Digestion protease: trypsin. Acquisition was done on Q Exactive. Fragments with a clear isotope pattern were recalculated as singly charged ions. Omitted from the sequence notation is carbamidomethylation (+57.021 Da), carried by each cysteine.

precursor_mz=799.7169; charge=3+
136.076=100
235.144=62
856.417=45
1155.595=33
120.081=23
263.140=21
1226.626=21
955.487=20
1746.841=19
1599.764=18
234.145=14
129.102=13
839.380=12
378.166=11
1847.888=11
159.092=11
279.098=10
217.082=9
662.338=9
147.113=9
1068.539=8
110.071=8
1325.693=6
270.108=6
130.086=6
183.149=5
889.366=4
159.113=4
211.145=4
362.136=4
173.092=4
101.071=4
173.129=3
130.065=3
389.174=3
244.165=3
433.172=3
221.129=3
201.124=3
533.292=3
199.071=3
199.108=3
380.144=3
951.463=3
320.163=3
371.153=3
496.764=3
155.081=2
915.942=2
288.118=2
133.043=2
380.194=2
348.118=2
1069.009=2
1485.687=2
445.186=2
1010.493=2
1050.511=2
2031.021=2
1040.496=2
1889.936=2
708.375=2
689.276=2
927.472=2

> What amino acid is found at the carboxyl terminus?
K (lysine).

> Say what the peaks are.
- 110.071: imm. H
- 120.081: imm. F
- 129.102: y(1)-H2O
- 130.086: y(1)-NH3
- 133.043: imm. C(cam)
- 136.076: imm. Y
- 147.113: y(1)
- 155.081: int TA-H2O
- 173.092: int TA
- 173.129: int SL-CO
- 199.071: int DT-H2O
- 201.124: int SL
- 217.082: int DT
- 234.145: y(2)
- 235.144: a(2)
- 263.140: b(2)
- 270.108: int DTA-H2O
- 279.098: int YD
- 288.118: int DTA
- 362.136: int YDT-H2O
- 378.166: b(3)
- 380.144: int YDT
- 445.186: int NCVA
- 533.292: y(5)
- 662.338: y(6)
- 839.380: y(8)-NH3
- 856.417: y(8)
- 915.942: y(17)-NH3^2
- 951.463: y(18)-NH3^2
- 955.487: y(9)
- 1010.493: y(19)^2
- 1155.595: y(11)
- 1226.626: y(12)
- 1325.693: y(13)
- 1599.764: y(15)
- 1746.841: y(16)
- 1847.888: y(17)

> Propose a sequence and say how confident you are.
{"VYDTATFNCVASLVGHEGEISK": 0.99}